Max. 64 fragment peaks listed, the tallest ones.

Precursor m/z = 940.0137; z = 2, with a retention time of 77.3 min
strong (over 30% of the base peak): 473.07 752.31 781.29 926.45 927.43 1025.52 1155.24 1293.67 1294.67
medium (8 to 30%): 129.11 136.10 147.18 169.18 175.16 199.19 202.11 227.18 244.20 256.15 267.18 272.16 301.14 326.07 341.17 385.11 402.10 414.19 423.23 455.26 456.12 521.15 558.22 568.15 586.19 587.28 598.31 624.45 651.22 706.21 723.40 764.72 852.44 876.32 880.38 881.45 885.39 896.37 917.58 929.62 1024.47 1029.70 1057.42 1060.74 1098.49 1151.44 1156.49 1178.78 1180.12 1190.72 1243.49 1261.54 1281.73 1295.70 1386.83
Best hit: NSAEAIPVVAGDIEVPVAK
Certainty: 90%
Chemical formula: C83H139N21O28; Theoretical neutral mass: 1878.0098 Da; Bond coverage: 7 of 18; Observed mass: 1878.013 Da; Residues whose order the peaks leave open: N1-S2, A3-E4, P7-A10, G11-V15, P16-A18
Peaks accounted for: 129.11 = y1-H2O; 147.18 = y1; 202.11 = b2; 385.11 = b4-NH3; 402.10 = b4; 414.19 = y4; 455.26 = b5-H2O or y9-H2O(2+); 456.12 = b5-NH3; 473.07 = b5; 558.22 = a6; 568.15 = b6-H2O; 586.19 = b6; 852.44 = y8-H2O; 927.43 = y9; 1293.67 = y13; 1294.67 = y13 iso1

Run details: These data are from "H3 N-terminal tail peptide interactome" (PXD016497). Material from Xenopus laevis was analysed. Sample details: material: egg extract; extract: biotinylated H3.3 N-terminal tail peptide pull-down, streptavidin beads. Proteins were cut into peptides with trypsin. MS/MS on Orbitrap Fusion, fragmentation by HCD. Fragments were measured at unit resolution, so match them within 0.5 m/z.